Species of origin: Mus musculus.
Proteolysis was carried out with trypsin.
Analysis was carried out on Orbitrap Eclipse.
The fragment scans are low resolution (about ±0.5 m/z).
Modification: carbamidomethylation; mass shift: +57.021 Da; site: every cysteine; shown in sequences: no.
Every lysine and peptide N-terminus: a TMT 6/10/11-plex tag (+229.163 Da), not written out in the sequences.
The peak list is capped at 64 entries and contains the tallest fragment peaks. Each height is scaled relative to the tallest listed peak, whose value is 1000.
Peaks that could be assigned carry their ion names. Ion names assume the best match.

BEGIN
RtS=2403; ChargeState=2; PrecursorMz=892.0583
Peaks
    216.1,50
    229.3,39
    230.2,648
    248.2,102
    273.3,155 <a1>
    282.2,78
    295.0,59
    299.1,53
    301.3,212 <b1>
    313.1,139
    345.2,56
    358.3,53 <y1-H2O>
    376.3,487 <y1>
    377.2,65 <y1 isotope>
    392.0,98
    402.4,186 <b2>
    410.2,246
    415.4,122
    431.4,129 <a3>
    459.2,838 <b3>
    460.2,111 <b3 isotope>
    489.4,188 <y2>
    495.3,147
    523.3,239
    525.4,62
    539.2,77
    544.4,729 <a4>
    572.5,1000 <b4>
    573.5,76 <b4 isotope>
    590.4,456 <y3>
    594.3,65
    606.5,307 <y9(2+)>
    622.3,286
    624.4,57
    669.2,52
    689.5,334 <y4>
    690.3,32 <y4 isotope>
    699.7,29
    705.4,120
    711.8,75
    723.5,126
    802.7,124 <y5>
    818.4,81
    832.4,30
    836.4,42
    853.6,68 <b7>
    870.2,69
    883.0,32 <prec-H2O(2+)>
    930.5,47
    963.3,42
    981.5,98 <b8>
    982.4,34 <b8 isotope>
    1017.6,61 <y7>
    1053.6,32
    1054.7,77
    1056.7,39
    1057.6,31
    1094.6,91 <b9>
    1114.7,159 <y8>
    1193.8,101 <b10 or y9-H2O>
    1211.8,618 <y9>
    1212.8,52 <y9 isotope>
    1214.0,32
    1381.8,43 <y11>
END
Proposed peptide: ATGLPPSQIVTIK
Certainty: confident, 99%
Explained intensity: 66%
Backbone bonds with an ion: 12 of 12
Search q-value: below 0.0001
Measured neutral mass: 1782.102 Da
Order not fixed by the main ion series: none